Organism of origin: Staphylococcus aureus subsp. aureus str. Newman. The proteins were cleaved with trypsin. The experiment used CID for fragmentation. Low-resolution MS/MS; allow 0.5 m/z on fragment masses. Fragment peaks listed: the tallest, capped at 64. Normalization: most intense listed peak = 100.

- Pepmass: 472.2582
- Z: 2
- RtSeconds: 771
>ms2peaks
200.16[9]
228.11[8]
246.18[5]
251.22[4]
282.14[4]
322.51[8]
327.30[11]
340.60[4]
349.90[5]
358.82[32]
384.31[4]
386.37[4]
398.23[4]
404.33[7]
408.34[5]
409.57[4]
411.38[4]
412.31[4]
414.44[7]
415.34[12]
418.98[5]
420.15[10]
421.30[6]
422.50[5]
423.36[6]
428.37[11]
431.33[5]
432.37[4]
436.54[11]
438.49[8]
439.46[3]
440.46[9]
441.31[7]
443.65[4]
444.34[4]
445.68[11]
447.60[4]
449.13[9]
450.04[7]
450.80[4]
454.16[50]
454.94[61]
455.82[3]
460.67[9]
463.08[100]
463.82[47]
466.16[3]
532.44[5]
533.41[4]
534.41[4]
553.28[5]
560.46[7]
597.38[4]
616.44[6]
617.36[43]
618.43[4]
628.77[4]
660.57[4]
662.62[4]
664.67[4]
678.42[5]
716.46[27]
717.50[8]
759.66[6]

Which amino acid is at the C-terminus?
Arginine [R].

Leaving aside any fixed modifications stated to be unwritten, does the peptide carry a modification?
Yes. Modification list: a heavy SILAC label on R8.

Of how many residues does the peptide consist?
Length: 8 residues.

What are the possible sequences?
NLVGHTHR[+10.0083], 0.99

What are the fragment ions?
m/z 200.16: a2
m/z 228.11: b2
m/z 327.30: b3
m/z 358.82: y6²⁺
m/z 384.31: b4
m/z 415.34: y7²⁺
m/z 423.36: y3
m/z 463.08: precursor-H2O²⁺
m/z 617.36: y5
m/z 618.43: y5 isotope
m/z 716.46: y6
m/z 717.50: y6 isotope

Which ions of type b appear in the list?
b2, b3 and b4.

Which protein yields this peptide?
Peptidase M20 domain-containing protein 2 (NWMN_2037, A0A0H3KI11), residues 337 to 344.

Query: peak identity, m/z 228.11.
m/z 228.11 is labelled b2, which refers to the first 2 residues (NL), charge 1+.

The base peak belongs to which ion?
Identity of m/z 463.08: precursor-H2O²⁺ - the whole peptide after loss of water.